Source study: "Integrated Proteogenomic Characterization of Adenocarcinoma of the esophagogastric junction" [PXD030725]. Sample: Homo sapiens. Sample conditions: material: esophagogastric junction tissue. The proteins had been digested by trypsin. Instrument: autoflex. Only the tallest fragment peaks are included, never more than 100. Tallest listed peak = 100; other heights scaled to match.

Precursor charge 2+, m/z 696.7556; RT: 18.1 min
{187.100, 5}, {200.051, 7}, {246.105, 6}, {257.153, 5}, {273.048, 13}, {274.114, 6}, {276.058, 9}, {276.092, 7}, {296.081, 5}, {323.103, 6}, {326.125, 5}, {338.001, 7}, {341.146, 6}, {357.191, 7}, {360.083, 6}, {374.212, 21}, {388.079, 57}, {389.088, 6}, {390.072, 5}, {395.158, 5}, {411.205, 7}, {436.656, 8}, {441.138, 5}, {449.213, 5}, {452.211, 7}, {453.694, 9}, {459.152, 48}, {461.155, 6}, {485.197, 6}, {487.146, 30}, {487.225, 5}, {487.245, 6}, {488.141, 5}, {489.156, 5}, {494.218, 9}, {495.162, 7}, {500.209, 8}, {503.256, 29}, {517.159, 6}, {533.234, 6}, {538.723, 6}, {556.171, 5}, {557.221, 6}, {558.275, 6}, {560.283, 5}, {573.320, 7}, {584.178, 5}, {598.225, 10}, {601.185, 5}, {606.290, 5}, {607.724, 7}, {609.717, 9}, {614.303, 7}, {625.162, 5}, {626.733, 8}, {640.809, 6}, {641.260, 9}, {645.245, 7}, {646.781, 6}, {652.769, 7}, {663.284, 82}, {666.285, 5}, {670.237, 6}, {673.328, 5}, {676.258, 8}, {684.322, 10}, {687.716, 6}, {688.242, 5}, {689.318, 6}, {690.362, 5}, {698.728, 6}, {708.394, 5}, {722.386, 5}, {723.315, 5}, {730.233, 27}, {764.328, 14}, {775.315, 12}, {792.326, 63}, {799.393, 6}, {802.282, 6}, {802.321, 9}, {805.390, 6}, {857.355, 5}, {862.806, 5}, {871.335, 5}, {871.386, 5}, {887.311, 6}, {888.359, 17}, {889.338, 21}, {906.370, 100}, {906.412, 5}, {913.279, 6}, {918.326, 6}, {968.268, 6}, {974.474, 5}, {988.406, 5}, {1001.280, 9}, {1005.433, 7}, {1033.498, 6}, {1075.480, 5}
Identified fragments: y7 (906.370) | y5 (663.284) | y6 (792.326) | b3 (388.079) | a4 (459.152) | b4 (487.146) | y4 (503.256) | b6 (730.233) | y7-NH3 (889.338) | y3 (374.212) | y7-H2O (888.359) | y8-H2O²⁺ (494.218) | y8 (1005.433) | a3 (360.083) | y8-NH3 (988.406) | p-NH3²⁺ (688.242) | b5 (601.185)
Best candidate: C[+39.9949]EDVNEC[+57.0215]EAQR
Confidence: 75%
Other contenders: another sequence or form 25%